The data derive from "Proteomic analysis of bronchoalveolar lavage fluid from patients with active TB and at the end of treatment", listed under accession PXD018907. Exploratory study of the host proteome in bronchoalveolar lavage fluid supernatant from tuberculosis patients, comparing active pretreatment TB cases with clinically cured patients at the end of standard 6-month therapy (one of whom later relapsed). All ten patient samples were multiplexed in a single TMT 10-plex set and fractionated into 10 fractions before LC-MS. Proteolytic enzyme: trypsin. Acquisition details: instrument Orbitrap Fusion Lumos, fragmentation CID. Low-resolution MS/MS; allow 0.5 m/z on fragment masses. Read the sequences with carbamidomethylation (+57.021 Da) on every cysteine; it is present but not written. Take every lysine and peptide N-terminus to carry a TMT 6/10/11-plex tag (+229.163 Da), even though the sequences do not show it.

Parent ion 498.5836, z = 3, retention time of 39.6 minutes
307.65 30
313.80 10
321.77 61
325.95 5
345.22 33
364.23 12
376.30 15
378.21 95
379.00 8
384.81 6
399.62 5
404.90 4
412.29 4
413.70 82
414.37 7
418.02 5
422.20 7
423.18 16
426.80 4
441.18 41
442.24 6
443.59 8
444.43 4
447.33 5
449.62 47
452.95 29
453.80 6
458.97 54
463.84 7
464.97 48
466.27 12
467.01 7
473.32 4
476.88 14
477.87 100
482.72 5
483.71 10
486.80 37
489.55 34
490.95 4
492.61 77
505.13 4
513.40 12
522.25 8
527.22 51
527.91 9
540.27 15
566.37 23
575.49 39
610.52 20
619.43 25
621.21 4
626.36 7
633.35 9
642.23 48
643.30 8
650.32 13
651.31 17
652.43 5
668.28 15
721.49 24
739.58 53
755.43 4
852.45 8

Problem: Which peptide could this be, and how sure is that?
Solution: DCHLAQVPSHT - 99%

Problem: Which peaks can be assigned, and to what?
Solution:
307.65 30 ?
313.80 10 ?
321.77 61 b3^2
325.95 5 ?
345.22 33 b1
364.23 12 ?
376.30 15 ?
378.21 95 b4^2
379.00 8 ?
384.81 6 ?
399.62 5 ?
404.90 4 ?
412.29 4 ?
413.70 82 b5^2
414.37 7 ?
418.02 5 ?
422.20 7 ?
423.18 16 y4-H2O
426.80 4 y8^2
441.18 41 y4
442.24 6 y4+i
443.59 8 ?
444.43 4 ?
447.33 5 ?
449.62 47 ?
452.95 29 ?
453.80 6 ?
458.97 54 b10^3
463.84 7 ?
464.97 48 ?
466.27 12 ?
467.01 7 ?
473.32 4 ?
476.88 14 ?
477.87 100 b6^2
482.72 5 ?
483.71 10 ?
486.80 37 ?
489.55 34 ?
490.95 4 ?
492.61 77 prec-H2O^3
505.13 4 b2
513.40 12 ?
522.25 8 y5-H2O
527.22 51 b7^2
527.91 9 ?
540.27 15 y5
566.37 23 y10-H2O^2
575.49 39 y10^2
610.52 20 b9-H2O^2
619.43 25 b9^2
621.21 4 ?
626.36 7 ?
633.35 9 ?
642.23 48 b3
643.30 8 b3+i
650.32 13 y6-H2O
651.31 17 y6-NH3
652.43 5 y6-NH3+i
668.28 15 y6
721.49 24 ?
739.58 53 ?
755.43 4 b4
852.45 8 y8

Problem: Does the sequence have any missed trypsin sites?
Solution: Zero.

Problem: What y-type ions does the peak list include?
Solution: y4, y5, y6, y8 and y10.

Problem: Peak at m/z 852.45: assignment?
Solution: m/z 852.45 is identified as y8, representing the last 8 residues (LAQVPSHT), charge 1+.